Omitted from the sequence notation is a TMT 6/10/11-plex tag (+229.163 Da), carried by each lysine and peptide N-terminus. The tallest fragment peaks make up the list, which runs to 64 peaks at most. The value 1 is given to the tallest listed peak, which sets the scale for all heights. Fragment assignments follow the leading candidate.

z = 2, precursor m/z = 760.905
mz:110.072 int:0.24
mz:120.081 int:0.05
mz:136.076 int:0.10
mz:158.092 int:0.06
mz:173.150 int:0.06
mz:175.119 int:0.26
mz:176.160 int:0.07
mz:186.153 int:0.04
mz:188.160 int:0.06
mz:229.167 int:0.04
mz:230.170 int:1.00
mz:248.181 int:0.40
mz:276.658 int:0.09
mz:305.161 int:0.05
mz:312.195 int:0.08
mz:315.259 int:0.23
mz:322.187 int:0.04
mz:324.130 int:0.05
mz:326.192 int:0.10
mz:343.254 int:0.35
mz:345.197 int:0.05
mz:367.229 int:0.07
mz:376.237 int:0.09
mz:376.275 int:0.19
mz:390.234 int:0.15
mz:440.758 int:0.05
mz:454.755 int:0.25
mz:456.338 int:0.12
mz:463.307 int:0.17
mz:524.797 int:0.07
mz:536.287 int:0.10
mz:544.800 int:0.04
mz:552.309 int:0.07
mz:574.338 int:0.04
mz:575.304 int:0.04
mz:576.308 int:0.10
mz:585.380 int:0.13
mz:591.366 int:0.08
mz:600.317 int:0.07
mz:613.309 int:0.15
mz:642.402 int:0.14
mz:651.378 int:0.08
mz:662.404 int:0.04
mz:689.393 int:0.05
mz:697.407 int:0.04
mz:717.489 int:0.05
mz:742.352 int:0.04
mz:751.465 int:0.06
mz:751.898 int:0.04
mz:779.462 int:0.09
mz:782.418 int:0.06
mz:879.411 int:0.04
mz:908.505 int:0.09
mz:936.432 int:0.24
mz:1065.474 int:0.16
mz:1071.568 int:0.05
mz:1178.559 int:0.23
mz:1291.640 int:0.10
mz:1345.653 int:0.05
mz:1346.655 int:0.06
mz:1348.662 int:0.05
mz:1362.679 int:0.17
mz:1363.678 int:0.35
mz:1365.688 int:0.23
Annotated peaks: y1 = 175.12, y2 = 322.19, y4 = 613.31, y5 = 742.35, y6 = 879.41, y7 = 936.43, y8 = 1065.47, y9 = 1178.56, b1 = 343.25, b2 = 456.34, b3 = 585.38, b4 = 642.40, b5 = 779.46, b5^2 = 390.23, b6 = 908.51, b6^2 = 454.76, b7 = 1071.57, b7^2 = 536.29, b8^2 = 600.32, y1-NH3 = 158.09, y2-NH3 = 305.16, a1 = 315.26, a5 = 751.47, parent-H2O^2 = 751.90, internal EGH = 324.13, immonium H = 110.07, immonium F = 120.08, immonium Y = 136.08, cleaved tag = 230.17
Top hit: LIEGHEYQFR
Confidence: very high, 99%
Modifications: only the fixed ones; Formula: C67[13C]4H106N17[15N]O19; Intensity explained: 58%; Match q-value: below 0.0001; Source protein: Titin (TTN, A0A5F5PKC5); Observed mass: 1519.795 Da; Order taken from the database: none

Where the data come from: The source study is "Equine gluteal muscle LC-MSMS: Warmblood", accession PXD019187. Derived from Equus caballus. Experimental condition: strain: Warmblood; material: gluteus medius muscle; mixed groups: myofibrillar myopathy and control horses in one TMT10 set; extract: RIPA buffer protein extract, tryptic peptides. The protease used was trypsin. MS instrument: Q Exactive HF.